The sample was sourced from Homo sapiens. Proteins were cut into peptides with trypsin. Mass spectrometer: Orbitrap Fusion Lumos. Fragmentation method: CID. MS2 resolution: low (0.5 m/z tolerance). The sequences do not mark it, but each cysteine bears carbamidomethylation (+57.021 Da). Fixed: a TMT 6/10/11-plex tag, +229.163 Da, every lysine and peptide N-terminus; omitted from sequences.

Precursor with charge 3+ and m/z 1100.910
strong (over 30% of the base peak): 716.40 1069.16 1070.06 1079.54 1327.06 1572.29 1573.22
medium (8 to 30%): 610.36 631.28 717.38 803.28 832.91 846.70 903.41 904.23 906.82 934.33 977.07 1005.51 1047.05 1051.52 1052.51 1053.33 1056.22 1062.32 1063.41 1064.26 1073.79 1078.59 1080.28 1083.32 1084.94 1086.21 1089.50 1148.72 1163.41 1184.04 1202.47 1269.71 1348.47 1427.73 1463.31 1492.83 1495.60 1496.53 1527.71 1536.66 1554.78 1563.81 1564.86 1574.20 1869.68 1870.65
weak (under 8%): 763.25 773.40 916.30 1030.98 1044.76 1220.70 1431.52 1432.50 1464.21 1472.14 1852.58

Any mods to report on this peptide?
Yes, it bears oxidation on W24.

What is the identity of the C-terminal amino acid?
Lysine (K).

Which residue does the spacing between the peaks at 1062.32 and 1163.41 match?
Observed difference: 101.09. Matching residue: threonine (T). Residue mass: 101.05.

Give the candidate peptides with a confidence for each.
SGPFGQLFRPDNFIFGQTGAGNNW[+15.9949]AK (probable)

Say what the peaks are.
610.36,b9++
631.28,y3-H2O
716.40,b11++
763.25,y4
773.40,b12++
803.28,b6
846.70,b13++
903.41,b14++
934.33,y6
977.07,b15++
1005.51,y7 or b16++
1062.32,y8
1063.41,b8
1064.26,b8 M+1
1069.16,b17++
1148.72,b19++
1163.41,y9
1184.04,b20++ or y19-H2O++
1202.47,b9-NH3
1269.71,b22++
1327.06,b23++
1348.47,y11
1427.73,b24++
1431.52,b11
1432.50,b11 M+1
1463.31,b25++
1492.83,y25++
1495.60,y12
1496.53,y12 M+1
1527.71,b12-H2O
1869.68,y15
1870.65,y15 M+1

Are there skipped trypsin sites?
None present.